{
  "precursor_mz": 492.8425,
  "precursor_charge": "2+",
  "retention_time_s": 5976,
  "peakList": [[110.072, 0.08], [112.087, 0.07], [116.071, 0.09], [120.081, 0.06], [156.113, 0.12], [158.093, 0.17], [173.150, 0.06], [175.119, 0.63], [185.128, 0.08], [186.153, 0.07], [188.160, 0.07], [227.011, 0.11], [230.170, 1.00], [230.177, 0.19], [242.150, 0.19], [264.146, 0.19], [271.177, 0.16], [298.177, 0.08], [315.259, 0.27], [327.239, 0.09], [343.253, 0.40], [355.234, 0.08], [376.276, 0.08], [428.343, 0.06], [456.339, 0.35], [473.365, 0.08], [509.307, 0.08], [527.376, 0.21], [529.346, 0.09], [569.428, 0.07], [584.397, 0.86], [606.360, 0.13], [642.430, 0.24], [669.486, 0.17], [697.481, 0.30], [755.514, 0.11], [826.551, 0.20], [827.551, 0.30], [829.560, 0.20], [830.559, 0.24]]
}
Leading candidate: [+229.1629]-ILAGLLR - toss-up; alternatively [+229.1629]-IIAGLIR - toss-up
Peak labels (best match): y(1)+ 175.12, y(5)+ 529.35, y(6)+ 642.43, b(1)+ 343.25, b(2)+ 456.34, b(3)+ 527.38, b(4)+ 584.40, b(5)+ 697.48, y(1)-NH3+ 158.09, y(2)-NH3+ 271.18, a(1)+ 315.26, a(2)+ 428.34, a(5)+ 669.49, internal LA 185.13, internal LAG 242.15, internal LAGL 355.23, R-NH3 immonium 112.09, tag ion 230.17

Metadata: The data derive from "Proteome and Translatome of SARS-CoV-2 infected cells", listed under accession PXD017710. This one is from Homo sapiens. Conditions of this sample: run type: fraction series; material: cells; fraction: 8. Enzyme: trypsin. Instrument used: Q Exactive HF. Fragmentation used: HCD.